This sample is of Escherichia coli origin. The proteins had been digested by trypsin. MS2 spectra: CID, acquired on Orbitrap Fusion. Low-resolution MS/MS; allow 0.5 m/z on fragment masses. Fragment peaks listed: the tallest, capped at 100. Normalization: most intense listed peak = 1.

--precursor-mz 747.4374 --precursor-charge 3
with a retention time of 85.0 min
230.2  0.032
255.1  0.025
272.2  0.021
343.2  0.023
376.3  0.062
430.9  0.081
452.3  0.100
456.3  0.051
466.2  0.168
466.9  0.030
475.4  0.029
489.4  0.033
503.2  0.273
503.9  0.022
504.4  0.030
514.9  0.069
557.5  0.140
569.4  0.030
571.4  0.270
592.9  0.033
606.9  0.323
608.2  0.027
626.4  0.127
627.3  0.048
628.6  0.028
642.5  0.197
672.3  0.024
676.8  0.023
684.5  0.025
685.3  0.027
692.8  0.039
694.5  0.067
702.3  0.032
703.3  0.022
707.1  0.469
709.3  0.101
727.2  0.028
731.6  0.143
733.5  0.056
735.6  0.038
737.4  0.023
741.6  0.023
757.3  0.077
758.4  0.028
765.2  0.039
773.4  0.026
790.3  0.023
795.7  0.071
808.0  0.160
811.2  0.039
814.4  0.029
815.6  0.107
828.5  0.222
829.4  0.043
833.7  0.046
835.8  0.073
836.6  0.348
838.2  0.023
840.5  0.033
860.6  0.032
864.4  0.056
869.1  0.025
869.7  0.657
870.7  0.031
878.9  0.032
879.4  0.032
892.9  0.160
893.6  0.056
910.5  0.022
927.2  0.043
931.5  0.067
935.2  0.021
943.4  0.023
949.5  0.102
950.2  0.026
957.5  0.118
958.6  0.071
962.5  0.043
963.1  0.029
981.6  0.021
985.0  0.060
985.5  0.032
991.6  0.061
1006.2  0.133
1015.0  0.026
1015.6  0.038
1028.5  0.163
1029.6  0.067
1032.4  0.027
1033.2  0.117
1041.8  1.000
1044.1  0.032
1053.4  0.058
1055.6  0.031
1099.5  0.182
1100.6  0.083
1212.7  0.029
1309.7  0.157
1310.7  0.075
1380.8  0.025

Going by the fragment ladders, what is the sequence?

The neutral mass calculated from the precursor m/z 747.4374 and charge 3+ is 2239.290 Da.

y series from the C-terminal end, starting value H2O + H+ (19.018):
y2 272.2: +253.2 = a gap (could be P + R, in either order)
y3 343.2: +71.0 = A
y4 456.3: +113.1 = L/I
y5 569.4: +113.1 = L/I
y6 626.4: +57.0 = G
y7 757.3: +130.9 = M
y8 828.5: +71.2 = A
y9 957.5: +129.0 = E
y11 1099.5: +142.0 = perhaps A + A
y13 1309.7: +210.2 = a gap (could be L/I + P, in either order)
y14 1380.8: +71.1 = A
From the last y ion up to MH+: 859.5 = a gap, left open

b series | from N-terminus | start H+ (1.007):
b? 503.2: +502.2 = a gap (could be C(+57.02) + L/I, or S + W, after taking off the terminal +229.16, in either order)
b? 931.5: +428.3 = a gap (could be A + K(+229.16), in either order)

From b 503.2, y 1380.8 and the neutral mass: 357.3 = K(+229.16)

Reading, N- to C-terminus: (502.2 Da)K(tmt)A(210.2 Da)(142.0 Da)EAMGLLA(253.2 Da) (unresolved stretches are given as masses). Read L as L or I.

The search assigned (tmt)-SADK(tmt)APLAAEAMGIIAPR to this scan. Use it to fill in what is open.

The gap of 502.2 is (tmt)-SAD, calculated 502.259.
The gap of 210.2 is PL, calculated 210.137.
The gap of 142.0 is AA, calculated 142.074.
The gap of 253.2 is PR, calculated 253.154.
Calculated mass 2239.276 Da; observed 2239.290 Da.

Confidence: near certain
Marked peaks: 255.1 (y2-NH3), 272.2 (y2), 343.2 (y3), 430.9 (b4++), 456.3 (y4), 466.2 (b5++), 503.2 (b3), 569.4 (y5), 571.4 (b7++), 606.9 (y12++ or b8++), 626.4 (y6), 627.3 (y6 isotope), 642.5 (b9++), 707.1 (b10++), 757.3 (y7), 758.4 (y7 isotope), 808.0 (b12++), 828.5 (y8), 829.4 (y8 isotope), 836.6 (b13++), 869.7 (y15++), 892.9 (b14++), 927.2 (y16++), 931.5 (b5), 949.5 (b15++), 957.5 (y9), 958.6 (y9 isotope), 962.5 (y17++), 1028.5 (y10 or b6), 1099.5 (y11), 1100.6 (y11 isotope), 1309.7 (y13), 1310.7 (y13 isotope), 1380.8 (y14)